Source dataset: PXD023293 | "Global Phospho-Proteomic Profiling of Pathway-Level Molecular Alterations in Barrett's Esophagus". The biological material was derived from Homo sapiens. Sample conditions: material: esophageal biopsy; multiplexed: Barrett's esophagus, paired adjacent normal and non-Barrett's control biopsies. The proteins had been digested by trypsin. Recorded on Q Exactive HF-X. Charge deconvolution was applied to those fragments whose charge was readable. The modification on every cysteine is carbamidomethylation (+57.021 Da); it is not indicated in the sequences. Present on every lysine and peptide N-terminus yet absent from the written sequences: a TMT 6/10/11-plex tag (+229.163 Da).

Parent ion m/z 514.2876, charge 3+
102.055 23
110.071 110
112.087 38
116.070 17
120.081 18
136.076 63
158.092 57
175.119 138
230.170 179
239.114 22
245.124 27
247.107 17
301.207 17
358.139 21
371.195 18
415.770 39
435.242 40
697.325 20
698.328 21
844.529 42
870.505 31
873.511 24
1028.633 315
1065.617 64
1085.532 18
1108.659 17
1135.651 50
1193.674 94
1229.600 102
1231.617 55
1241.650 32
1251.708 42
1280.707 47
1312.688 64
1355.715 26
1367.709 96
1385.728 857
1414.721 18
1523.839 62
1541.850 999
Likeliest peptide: AGKEYGAGSSR 80%; alternatively something unlisted 20%
Labelled peaks:
* 102.055 = imm(E)
* 112.087 = imm(R-NH3)
* 136.076 = imm(Y)
* 158.092 = y1-NH3
* 175.119 = y1
* 230.170 = intact tag
* 245.124 = y2-NH3
* 301.207 = b1
* 697.325 = y7
* 844.529 = b4
* 1135.651 = b7